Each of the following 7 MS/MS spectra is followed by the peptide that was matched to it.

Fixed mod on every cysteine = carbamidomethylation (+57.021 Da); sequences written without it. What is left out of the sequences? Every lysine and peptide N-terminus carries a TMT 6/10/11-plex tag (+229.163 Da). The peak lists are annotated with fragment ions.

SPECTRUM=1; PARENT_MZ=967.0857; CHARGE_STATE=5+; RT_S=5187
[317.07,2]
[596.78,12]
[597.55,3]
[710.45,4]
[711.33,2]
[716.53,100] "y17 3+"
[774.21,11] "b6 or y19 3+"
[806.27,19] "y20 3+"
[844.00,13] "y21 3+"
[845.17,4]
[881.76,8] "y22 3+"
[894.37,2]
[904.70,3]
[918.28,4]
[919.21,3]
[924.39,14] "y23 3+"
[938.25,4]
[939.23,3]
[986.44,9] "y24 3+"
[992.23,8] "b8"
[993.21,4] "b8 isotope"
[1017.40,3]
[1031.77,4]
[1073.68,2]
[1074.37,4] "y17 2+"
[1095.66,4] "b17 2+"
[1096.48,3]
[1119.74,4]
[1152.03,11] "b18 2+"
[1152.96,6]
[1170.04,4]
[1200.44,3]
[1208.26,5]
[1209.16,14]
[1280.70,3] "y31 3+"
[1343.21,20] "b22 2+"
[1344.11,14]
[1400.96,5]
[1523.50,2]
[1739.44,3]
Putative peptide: SNTGGQAFPQCVFDHWQILPGDPFDNSSRPSQVVAETRK (prob. 0.90)
Formula: C207[13C]8H326N58[15N]2O65S
Protein match: Elongation factor 2 (Eef2, P58252)
Neutral mass: 4830.392 Da
Order taken from the database: S1-F8, P9-H15, P20-D22, P23-K39

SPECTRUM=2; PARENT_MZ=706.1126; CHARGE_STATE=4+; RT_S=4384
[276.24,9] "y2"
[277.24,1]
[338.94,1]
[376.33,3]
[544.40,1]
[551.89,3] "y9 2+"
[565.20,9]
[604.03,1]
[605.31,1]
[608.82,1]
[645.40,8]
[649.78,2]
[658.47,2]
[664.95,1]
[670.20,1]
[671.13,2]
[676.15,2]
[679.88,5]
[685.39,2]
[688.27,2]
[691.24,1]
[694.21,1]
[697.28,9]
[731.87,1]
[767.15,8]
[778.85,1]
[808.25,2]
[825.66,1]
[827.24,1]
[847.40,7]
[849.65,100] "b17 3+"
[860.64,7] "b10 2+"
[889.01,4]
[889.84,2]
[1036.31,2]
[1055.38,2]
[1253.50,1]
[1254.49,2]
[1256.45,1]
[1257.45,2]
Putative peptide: EEIKEEVFQEPAEEERDTR (prob. 0.90)
Formula: C115[13C]8H195N29[15N]2O44
Protein match: RNA-binding protein 27 (Rbm27, Q5SFM8)
Neutral mass: 2820.421 Da
Order taken from the database: E1-E10, P11-D17, T18-R19

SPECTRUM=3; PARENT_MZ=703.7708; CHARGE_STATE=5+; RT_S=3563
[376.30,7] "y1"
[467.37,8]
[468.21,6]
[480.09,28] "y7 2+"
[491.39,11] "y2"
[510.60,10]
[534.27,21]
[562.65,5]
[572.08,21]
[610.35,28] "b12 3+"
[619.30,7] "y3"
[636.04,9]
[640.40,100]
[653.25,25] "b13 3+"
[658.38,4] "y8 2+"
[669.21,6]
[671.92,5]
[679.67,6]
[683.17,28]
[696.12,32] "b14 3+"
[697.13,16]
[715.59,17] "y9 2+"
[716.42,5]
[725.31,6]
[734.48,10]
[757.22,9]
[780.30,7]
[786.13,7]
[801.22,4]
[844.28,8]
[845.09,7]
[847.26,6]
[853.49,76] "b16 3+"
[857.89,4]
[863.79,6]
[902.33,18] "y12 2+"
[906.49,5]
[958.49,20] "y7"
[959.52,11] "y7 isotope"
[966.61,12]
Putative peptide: DSVMHQKDEALDEENKPGGQQDK (prob. 0.99)
Formula: C137[13C]16H248N36[15N]4O51S
Protein match: Microtubule-associated protein 1A (Map1a, Q9QYR6)
Neutral mass: 3513.818 Da
Order taken from the database: D1-L11, P17-Q20

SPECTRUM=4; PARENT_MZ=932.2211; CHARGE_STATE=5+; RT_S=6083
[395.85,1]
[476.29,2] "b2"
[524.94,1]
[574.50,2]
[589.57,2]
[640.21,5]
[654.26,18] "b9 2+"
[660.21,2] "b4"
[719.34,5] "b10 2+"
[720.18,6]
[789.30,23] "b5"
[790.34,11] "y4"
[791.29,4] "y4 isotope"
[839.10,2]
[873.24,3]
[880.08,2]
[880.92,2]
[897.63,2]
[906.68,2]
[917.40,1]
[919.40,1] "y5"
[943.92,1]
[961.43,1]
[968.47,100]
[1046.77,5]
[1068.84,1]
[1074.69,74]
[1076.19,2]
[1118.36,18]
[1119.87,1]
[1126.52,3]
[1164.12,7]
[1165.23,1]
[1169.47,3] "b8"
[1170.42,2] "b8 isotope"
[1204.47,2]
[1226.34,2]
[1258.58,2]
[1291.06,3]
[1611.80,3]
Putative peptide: MDLAEPPWHMPLQEEEEEEEEEEEEREEEEREK (prob. 0.90)
Formula: C190[13C]8H300N46[15N]2O77S2
Protein match: Podocalyxin-like protein 2 (Podxl2, Q8CAE9)
Neutral mass: 4656.069 Da
Order taken from the database: M1-D2, L3-A4, P6-W8, P11-E28, E30-K33

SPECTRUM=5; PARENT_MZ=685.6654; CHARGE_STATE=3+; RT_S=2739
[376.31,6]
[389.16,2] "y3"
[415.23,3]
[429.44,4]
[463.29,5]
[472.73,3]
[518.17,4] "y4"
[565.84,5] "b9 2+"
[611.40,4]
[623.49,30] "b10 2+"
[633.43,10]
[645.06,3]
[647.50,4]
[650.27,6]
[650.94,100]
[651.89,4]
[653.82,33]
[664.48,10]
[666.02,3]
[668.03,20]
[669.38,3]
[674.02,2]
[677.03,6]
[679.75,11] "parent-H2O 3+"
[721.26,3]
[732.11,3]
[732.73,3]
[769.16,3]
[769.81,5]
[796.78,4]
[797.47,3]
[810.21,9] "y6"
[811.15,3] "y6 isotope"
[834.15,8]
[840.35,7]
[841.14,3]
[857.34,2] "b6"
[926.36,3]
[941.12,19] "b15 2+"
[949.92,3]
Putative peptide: RSEGVVSGEDYEEVDR (prob. 0.99)
Formula: C82[13C]4H136N23[15N]O34
Protein match: E3 ubiquitin-protein ligase ZNF598 (Znf598, Q80YR4)
Neutral mass: 2053.974 Da
Order taken from the database: R1-V6, S7-E9, Y11-E12, V14-D15

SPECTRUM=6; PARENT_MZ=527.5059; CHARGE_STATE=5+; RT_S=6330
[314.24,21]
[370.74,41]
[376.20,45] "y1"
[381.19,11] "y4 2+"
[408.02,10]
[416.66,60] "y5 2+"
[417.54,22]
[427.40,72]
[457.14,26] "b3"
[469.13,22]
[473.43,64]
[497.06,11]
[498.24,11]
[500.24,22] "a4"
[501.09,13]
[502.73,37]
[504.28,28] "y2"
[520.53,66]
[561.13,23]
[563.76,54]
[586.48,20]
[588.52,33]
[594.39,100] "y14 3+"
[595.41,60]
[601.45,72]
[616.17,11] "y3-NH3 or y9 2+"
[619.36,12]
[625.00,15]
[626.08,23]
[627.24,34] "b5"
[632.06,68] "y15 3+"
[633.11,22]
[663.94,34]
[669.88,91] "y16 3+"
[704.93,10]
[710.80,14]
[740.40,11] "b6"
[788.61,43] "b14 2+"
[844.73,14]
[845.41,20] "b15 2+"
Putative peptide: GLGAVILVHAENGDLIAQEQK (prob. 0.99)
Formula: C111[13C]8H199N29[15N]2O35
Protein match: Dihydropyrimidinase-related protein 1 (Crmp1, P97427)
Neutral mass: 2632.493 Da
Order taken from the database: G1-G3, A4-V5, V8-D14, Q18-E19

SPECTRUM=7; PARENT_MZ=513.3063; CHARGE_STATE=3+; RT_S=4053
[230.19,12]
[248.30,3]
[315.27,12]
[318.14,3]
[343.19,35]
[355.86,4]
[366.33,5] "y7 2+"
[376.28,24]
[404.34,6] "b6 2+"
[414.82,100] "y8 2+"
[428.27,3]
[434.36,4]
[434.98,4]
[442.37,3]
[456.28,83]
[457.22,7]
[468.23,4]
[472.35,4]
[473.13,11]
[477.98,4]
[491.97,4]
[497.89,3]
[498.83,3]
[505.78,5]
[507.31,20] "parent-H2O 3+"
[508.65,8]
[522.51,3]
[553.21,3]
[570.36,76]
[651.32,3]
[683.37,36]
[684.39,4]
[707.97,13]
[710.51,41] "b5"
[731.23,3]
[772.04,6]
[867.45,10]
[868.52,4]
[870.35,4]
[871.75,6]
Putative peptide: AQLPAPPPPAPPR (prob. 0.85) or none of these (prob. 0.15)
Formula: C69[13C]4H117N18[15N]O17
Protein match: Protein FAM171A2 (Fam171a2, A2A699)
Neutral mass: 1536.897 Da
Order taken from the database: A1-A5, P7-R13

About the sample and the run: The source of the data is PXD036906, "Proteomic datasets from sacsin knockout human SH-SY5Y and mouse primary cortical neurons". Sample species: Mus musculus. Proteolysis was carried out with trypsin. Fragmentation method: CID. Fragment masses are of low resolution, good to about 0.5 m/z.